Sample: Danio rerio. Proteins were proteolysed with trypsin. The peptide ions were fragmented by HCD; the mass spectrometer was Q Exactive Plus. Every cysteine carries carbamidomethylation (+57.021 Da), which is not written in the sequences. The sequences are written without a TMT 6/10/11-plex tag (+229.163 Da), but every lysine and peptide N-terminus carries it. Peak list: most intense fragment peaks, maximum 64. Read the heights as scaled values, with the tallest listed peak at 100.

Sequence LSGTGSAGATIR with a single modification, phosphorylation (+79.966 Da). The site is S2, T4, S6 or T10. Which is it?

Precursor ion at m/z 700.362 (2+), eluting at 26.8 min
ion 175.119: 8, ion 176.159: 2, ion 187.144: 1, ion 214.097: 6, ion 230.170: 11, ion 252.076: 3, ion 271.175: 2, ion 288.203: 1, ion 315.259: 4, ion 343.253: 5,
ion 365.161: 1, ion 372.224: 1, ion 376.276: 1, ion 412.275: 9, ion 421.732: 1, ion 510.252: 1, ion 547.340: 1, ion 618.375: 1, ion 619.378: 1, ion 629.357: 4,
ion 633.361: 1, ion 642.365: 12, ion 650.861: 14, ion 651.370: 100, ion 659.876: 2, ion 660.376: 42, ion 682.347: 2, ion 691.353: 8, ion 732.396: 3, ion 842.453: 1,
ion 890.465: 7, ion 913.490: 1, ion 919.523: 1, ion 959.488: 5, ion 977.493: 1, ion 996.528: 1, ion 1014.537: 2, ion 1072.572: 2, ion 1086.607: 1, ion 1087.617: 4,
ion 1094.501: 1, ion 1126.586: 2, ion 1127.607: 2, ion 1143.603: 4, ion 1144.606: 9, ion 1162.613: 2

The location is S2: LS(ph)GTGSAGATIR. Compatible with b2 at 510.252 and y10 at 890.465: S2. Not compatible: T4. Looking at b2 at 510.252, y8 at 732.396 and y10 at 890.465, the match is with S2, not with S6. The ion evidence from b2 at 510.252 and y10 at 890.465 matches a modified S2 and not a modification on T10.

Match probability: 0.99
Peak identities: 175.119 y1 | 288.203 y2 | 732.396 y8 | 890.465 y10 | 343.253 b1 | 510.252 b2 | 271.175 y2-NH3 | 372.224 y3-NH3 | 959.488 y11-H3PO4 | 412.275 b2-H3PO4 | 842.453 b8-H3PO4 | 913.490 b9-H3PO4 | 1014.537 b10-H3PO4 | 1094.501 b10-H2O | 315.259 a1 | 651.370 precursor-H3PO4^2+ | 691.353 precursor-H2O^2+ | 230.170 intact tag